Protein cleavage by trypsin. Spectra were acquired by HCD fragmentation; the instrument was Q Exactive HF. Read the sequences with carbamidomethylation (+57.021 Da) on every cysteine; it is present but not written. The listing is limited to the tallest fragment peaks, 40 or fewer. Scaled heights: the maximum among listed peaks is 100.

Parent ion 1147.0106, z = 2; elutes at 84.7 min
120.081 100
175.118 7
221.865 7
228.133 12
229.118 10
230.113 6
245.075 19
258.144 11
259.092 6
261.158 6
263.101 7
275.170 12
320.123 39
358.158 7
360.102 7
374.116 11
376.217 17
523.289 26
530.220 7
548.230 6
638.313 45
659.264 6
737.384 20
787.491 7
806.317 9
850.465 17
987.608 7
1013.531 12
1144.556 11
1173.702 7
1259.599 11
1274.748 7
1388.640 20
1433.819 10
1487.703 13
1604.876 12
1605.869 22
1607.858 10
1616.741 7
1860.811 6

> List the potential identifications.
GDFLDEEVEDMYLVDFTQK
Assignment confidence: 99%

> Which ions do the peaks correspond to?
120.081 = F immonium, 229.118 = internal LD, 230.113 = internal TQ, 245.075 = internal DE, 258.144 = y2-NH3, 259.092 = internal EE, 261.158 = internal FL, 263.101 = internal DF, 275.170 = y2, 320.123 = b3, 358.158 = internal LDE, 374.116 = internal DEE, 376.217 = y3, 523.289 = y4, 530.220 = b5-H2O, 548.230 = b5, 638.313 = y5, 659.264 = b6-H2O, 737.384 = y6, 806.317 = b7, 850.465 = y7, 1013.531 = y8, 1144.556 = y9, 1259.599 = y10, 1388.640 = y11, 1487.703 = y12, 1616.741 = y13, 1860.811 = y15

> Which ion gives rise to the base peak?
m/z 120.081 is labelled F immonium, which refers to the immonium ion of phenylalanine.

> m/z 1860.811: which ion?
m/z: 1860.811 | Ion: y15 | Description: the last 15 residues (DEEVEDMYLVDFTQK), charge 1+

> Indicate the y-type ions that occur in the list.
y2, y3, y4, y5, y6, y7, y8, y9, y10, y11, y12, y13 and y15.

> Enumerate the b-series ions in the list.
b3, b5 and b7.